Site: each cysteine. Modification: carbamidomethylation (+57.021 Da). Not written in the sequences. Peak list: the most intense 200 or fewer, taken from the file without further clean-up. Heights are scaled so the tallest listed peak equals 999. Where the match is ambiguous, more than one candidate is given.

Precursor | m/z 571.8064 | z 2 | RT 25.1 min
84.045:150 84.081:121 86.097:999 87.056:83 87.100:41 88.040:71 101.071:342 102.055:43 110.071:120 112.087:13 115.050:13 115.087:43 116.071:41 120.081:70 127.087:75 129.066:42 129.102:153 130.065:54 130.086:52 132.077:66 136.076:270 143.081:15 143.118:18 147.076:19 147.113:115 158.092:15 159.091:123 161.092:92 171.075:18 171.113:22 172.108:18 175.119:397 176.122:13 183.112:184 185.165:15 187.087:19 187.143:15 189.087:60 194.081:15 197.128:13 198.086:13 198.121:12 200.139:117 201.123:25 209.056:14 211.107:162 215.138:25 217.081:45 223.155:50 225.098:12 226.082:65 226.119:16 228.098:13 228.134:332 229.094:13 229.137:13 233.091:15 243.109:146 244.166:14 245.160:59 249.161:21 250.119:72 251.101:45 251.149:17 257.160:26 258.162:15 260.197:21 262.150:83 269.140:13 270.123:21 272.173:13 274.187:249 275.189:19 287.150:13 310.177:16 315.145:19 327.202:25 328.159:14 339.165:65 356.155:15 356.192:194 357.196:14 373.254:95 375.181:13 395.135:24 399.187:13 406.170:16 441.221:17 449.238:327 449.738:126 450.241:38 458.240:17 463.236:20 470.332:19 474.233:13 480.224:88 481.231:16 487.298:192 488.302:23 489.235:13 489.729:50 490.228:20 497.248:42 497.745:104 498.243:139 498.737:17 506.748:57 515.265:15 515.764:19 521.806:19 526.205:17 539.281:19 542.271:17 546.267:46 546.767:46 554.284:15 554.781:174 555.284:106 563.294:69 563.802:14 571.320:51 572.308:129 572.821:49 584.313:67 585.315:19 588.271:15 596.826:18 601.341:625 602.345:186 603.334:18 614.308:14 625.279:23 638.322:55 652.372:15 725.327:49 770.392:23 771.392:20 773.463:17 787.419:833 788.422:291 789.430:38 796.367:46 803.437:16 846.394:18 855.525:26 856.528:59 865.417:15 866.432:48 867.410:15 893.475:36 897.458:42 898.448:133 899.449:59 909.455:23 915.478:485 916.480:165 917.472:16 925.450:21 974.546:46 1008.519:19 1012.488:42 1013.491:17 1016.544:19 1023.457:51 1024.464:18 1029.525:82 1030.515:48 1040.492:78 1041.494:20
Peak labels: y1 = 175.12; y2 = 274.19; y3 = 373.25; y4 = 487.30; y5 = 601.34; y6 = 787.42; y7 = 915.48; y7 2+ = 458.24; y8 = 1029.53; y8 2+ = 515.27; b2 = 228.13; b3 = 356.19; b4 = 542.27; y1-NH3 = 158.09; y2-NH3 = 257.16; y5-NH3 = 584.31; y6-NH3 = 770.39; y7-NH3 = 898.45; y8-NH3 = 1012.49; y8-NH3 2+ = 506.75; b2-NH3 = 211.11; b3-NH3 = 339.17; a2 = 200.14; precursor-NH3 2+ = 563.29; internal NN = 229.09; internal NQ = 243.11; internal QW-CO = 287.15; internal QW = 315.15; internal NNV = 328.16; Q-NH3 immonium = 84.05; L/I immonium = 86.10; N immonium = 87.06; Q immonium = 101.07; R-NH3 immonium = 112.09; W immonium = 159.09; L/I immonium M+1 = 87.10; y1 M+1 = 176.12; b2 M+1 = 229.14; y2 M+1 = 275.19; b3 M+1 = 357.20; y4 M+1 = 488.30; y8 2+ M+1 = 515.76; y5-NH3 M+1 = 585.32; y5 M+1 = 602.35; y6-NH3 M+1 = 771.39; y6 M+1 = 788.42; y6 M+2 = 789.43; y7-NH3 M+1 = 899.45; y7 M+1 = 916.48; y8-NH3 M+1 = 1013.49
Candidate: LNQWNNVVR
Match confidence: secure, 99%
Modified residues: none
Chemical formula: C50H79N17O14
Theoretical neutral mass: 1141.5992 Da
Precursor error: -0.9 ppm
Share of listed intensity explained: 57%
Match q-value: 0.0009
Measured neutral mass: 1141.598 Da

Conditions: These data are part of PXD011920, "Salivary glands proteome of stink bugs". Experimental condition: material: salivary glands (mature females); extract: soluble protein, trypsin digest. Proteins were digested with trypsin. The instrument was Q Exactive Plus.